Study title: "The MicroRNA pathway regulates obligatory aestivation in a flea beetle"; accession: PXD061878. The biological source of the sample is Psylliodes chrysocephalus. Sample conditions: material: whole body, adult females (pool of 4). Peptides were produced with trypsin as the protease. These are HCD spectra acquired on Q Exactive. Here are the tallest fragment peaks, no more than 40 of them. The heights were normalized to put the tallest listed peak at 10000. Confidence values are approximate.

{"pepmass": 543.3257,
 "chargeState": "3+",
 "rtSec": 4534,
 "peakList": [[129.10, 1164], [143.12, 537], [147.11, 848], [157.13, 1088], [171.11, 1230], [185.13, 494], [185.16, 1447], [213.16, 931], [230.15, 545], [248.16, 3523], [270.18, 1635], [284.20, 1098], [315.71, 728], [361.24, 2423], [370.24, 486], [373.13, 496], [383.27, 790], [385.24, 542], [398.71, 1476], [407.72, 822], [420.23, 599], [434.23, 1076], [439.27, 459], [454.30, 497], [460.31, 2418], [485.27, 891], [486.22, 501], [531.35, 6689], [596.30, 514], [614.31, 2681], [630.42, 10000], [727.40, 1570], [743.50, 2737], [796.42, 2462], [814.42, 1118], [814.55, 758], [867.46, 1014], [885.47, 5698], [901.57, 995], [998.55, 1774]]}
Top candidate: KIQDELSAIVAVITK
Confidence in the match: confident
Competing matches: none in contention
Modifications: none | Mass error: -0.2 ppm | Explained intensity: 98% | Backbone bonds with an ion: 12 of 14 | Protein: N-acetylneuraminate lyase (PSYICH_LOCUS7811, A0A9P0CSU4) | Protein positions: 240-254 | Species: Psylliodes chrysocephalus | Measured neutral mass: 1626.955 Da | Order not shown by the fragments: K1-Q3
Annotated peaks: 630.42 is y6 | 531.35 is y5 | 885.47 is b8 | 248.16 is y2 | 743.50 is y7 | 614.31 is b5 | 796.42 is b7-H2O | 361.24 is y3 | 460.31 is y4 | 998.55 is b9 | 270.18 is int VAV | 727.40 is b6 | 398.71 is b7-H2O++ | 185.16 is int IV-CO | 171.11 is int VA | 129.10 is y1-H2O | 814.42 is b7 | 284.20 is int AIV | 157.13 is int AI-CO | 434.23 is b8-H2O++ | 867.46 is b8-H2O | 901.57 is y9 | 213.16 is int IV | 485.27 is b4 | 147.11 is y1 | 407.72 is b7++ | 383.27 is int IVAV | 814.55 is y8 | 315.71 is y6++ | 230.15 is y2-H2O | 385.24 is int LSAI | 143.12 is int VA-CO | 596.30 is b5-H2O | 486.22 is int IQDE | 373.13 is int QDE | 185.13 is int AI | 370.24 is b3